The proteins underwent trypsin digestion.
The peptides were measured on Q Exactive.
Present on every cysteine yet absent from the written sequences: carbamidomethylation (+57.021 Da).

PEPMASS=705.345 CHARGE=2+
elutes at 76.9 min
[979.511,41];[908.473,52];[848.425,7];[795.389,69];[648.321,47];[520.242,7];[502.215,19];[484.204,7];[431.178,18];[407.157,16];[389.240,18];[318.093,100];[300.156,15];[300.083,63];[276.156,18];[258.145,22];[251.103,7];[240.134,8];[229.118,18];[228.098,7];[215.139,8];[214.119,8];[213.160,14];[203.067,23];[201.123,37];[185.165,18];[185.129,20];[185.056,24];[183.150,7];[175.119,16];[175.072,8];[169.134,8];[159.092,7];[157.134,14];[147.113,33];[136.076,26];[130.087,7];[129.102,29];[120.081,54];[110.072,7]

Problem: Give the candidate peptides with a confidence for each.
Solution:
- DSN(+0.98)LALFGSDIEK (very strong)

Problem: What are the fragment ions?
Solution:
147.113 y1
276.156 y2
389.240 y3
648.321 y6
795.389 y7
908.473 y8
979.511 y9
203.067 b2
318.093 b3
431.178 b4
502.215 b5
129.102 y1-H2O
130.087 y1-NH3
258.145 y2-H2O
185.056 b2-H2O
300.083 b3-H2O
484.204 b5-H2O
175.072 a2
157.134 int(LA-CO)
185.129 int(LA)
201.123 int(N(+0.98)L-CO)
229.118 int(N(+0.98)L)
300.156 int(N(+0.98)LA)
407.157 int(FGSD)
120.081 immonium F

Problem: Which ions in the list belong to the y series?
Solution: y1, y2, y3, y6, y7, y8 and y9.

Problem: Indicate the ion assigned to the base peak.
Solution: m/z: 318.093 | Ion: b3 | Description: the first 3 residues (DSN), charge 1+